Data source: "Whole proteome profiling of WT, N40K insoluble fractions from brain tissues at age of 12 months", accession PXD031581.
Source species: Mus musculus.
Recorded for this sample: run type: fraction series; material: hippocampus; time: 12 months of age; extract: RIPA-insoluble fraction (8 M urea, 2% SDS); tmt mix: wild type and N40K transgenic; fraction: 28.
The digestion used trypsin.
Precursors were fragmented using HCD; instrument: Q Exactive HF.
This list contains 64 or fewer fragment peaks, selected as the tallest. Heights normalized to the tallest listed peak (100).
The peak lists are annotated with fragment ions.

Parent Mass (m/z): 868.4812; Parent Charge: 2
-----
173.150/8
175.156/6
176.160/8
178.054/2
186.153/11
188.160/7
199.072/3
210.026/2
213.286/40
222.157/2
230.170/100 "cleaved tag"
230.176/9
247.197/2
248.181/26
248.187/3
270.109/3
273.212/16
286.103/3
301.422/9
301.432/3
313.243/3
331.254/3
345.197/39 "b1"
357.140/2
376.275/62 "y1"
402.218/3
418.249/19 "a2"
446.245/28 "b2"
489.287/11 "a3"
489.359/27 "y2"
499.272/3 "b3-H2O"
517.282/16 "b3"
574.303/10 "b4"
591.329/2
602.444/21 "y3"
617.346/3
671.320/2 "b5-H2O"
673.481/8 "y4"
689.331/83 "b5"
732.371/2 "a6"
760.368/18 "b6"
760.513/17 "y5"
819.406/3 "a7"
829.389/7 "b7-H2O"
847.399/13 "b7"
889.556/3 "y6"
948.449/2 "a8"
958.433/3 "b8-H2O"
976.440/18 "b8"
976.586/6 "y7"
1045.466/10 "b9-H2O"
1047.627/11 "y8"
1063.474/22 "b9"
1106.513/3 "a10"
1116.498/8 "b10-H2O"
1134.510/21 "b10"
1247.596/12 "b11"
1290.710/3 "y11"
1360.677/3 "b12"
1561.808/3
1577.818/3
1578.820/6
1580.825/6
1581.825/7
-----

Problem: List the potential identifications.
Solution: [TMT6plex]-DTAGDASESALLK[TMT6plex] 99%

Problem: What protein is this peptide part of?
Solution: Sodium/potassium-transporting ATPase subunit alpha-2 (Atp1a2, Q6PIE5), residues 444 to 456.

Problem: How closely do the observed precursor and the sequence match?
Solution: With a calculated m/z of 868.4775, the error comes to +4.2 ppm.